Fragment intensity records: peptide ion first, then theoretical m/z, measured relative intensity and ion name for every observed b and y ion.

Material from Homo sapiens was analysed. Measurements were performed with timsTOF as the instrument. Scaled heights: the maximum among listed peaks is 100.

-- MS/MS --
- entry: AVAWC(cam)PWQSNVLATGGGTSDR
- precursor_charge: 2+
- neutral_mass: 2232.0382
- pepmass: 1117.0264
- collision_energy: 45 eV
# mz	height	Annotation
588.260	52	b5
592.269	45	y6
750.338	60	y8
821.375	100	y9
934.459	60	y10
1645.793	36	y16

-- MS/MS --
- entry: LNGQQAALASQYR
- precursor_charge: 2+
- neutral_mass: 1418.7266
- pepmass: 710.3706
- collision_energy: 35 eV
# mz	height	Annotation
285.156	23	b3
338.182	15	y2
413.214	15	b4
466.241	24	y3
541.273	64	b5
553.273	100	y4
612.310	30	b6
624.310	37	y5
683.347	24	b7
737.394	34	y6
796.431	31	b8
808.431	51	y7
867.468	22	b9
879.468	29	y8
1007.527	67	y9
1135.585	20	y10
1192.607	25	y11
1245.622	31	b12

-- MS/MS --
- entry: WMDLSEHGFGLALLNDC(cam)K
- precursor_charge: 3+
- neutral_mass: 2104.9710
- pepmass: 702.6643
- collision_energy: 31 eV
# mz	height	Annotation
307.143	69	y2
318.127	72	b2
422.170	57	y3
433.154	69	b3
478.700	84	b8++
536.213	100	y4
633.270	64	b5
637.287	56	b11++
649.297	100	y5
672.840	72	y12++
729.348	38	b13++
762.381	89	y6
780.877	55	y14++
785.890	88	b14++
833.419	54	y7
837.419	61	y15++
894.933	96	y16++
899.372	76	b7
900.425	67	b16++
946.503	56	y8
960.453	83	y17++
1003.524	60	y9
1150.593	52	y10

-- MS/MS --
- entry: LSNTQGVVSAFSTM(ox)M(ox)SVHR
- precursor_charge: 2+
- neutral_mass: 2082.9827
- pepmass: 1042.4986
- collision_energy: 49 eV
# mz	height	Annotation
411.246	100	y3
544.273	87	b5
700.362	100	b7
799.431	92	b8
893.397	80	y7
980.429	44	y8
1127.497	57	y9
1285.566	52	y11
1483.703	48	y13

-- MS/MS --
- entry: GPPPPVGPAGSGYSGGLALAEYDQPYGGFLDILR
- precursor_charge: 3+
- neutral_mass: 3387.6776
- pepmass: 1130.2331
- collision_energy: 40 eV
# mz	height	Annotation
349.187	100	b4
401.287	55	y3
516.314	42	y4
545.308	63	b6
602.330	36	b7
770.420	52	b9
827.441	100	b10
833.488	87	y7
890.509	35	y8
914.473	37	b11
935.473	41	y16++
970.991	52	y17++
1134.558	57	b13
1150.625	50	y10
1238.113	51	y23++
1278.684	61	y11
1281.629	48	y24++
1393.711	32	y12
1520.756	36	y30++

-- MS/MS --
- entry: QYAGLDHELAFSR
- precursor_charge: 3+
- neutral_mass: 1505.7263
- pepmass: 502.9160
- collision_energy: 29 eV
# mz	height	Annotation
262.151	70	y2
292.129	100	b2
363.166	16	b3
393.182	73	b7++
409.219	52	y3
420.188	22	b4
430.225	67	y7++
457.704	14	b8++
480.257	48	y4
487.738	73	y8++
514.246	38	b9++
544.280	86	y9++
572.791	80	y10++
593.341	46	y5
608.309	63	y11++
689.841	55	y12++
722.383	58	y6
859.442	67	y7
974.469	27	y8
1144.575	20	y10

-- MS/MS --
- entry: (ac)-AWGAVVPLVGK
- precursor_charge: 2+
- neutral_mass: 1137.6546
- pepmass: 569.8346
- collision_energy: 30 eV
# mz	height	Annotation
204.134	100	y2
303.203	29	y3
357.156	60	b3
428.193	50	b4
513.340	48	y5
527.261	80	b5
612.408	81	y6
626.330	27	b6
711.476	51	y7
782.513	62	y8
839.535	74	y9
935.535	44	b9
1025.614	52	y10

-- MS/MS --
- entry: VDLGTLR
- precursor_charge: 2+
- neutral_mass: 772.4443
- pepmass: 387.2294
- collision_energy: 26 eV
# mz	height	Annotation
215.103	13	b2
288.203	19	y2
385.208	12	b4
389.251	14	y3
446.272	51	y4
559.356	42	y5
674.383	100	y6

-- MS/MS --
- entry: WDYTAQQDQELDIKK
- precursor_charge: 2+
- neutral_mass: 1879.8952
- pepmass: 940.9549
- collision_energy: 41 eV
# mz	height	Annotation
302.114	65	b2
503.319	65	y4
637.262	50	b5
745.445	98	y6
873.504	100	y7
893.379	35	b7
1244.648	76	y10